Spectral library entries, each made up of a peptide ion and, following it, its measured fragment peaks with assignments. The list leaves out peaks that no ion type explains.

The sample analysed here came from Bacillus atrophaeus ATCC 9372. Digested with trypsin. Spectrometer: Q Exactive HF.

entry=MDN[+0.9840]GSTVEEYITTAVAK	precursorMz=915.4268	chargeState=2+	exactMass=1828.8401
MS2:
m/z: 129.102 | y: 281 | id: y1-H2O
m/z: 130.086 | y: 90 | id: y1-NH3
m/z: 136.076 | y: 127 | id: immonium Y
m/z: 145.060 | y: 85 | id: GS internal
m/z: 147.112 | y: 150 | id: y1
m/z: 201.123 | y: 104 | id: y2-NH3
m/z: 218.150 | y: 229 | id: y2
m/z: 219.081 | y: 70 | id: a2
m/z: 247.074 | y: 119 | id: b2
m/z: 260.088 | y: 71 | id: N[+0.9840]GS internal
m/z: 288.080 | y: 65 | id: DN[+0.9840]G internal
m/z: 317.218 | y: 135 | id: y3
m/z: 362.099 | y: 76 | id: b3
m/z: 388.255 | y: 129 | id: y4
m/z: 419.123 | y: 68 | id: b4
m/z: 489.301 | y: 146 | id: y5
m/z: 590.352 | y: 358 | id: y6
m/z: 703.436 | y: 262 | id: y7
m/z: 866.497 | y: 321 | id: y8
m/z: 995.535 | y: 343 | id: y9
m/z: 1106.564 | y: 111 | id: y10-H2O
m/z: 1124.580 | y: 1000 | id: y10
m/z: 1223.648 | y: 458 | id: y11
m/z: 1324.695 | y: 239 | id: y12
m/z: 1411.738 | y: 95 | id: y13
m/z: 1583.766 | y: 64 | id: y15
Assignment confidence: very strong, 99%

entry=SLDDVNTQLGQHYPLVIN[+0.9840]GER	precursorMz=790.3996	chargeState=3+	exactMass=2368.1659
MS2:
m/z: 173.128 | y: 1000 | id: a2
m/z: 175.119 | y: 153 | id: y1
m/z: 181.097 | y: 94 | id: y3++
m/z: 201.122 | y: 314 | id: b2
m/z: 214.119 | y: 111 | id: VN internal
m/z: 229.117 | y: 71 | id: LD internal
m/z: 316.150 | y: 66 | id: b3
m/z: 361.182 | y: 401 | id: y3
m/z: 413.165 | y: 83 | id: b4-H2O
m/z: 431.175 | y: 174 | id: b4
m/z: 476.208 | y: 272 | id: y4
m/z: 589.295 | y: 116 | id: y5
m/z: 748.887 | y: 124 | id: y13++
m/z: 801.432 | y: 70 | id: y7
m/z: 863.442 | y: 147 | id: y15++
m/z: 898.496 | y: 506 | id: y8
m/z: 920.474 | y: 321 | id: y16++
m/z: 969.992 | y: 130 | id: y17++
m/z: 1027.519 | y: 105 | id: y18++
m/z: 1061.554 | y: 214 | id: y9
m/z: 1076.520 | y: 164 | id: y19-NH3++
m/z: 1085.026 | y: 174 | id: y19++
m/z: 1085.534 | y: 312 | id: y19++ 13C
m/z: 1198.607 | y: 163 | id: y10
Assignment confidence: very strong, 99%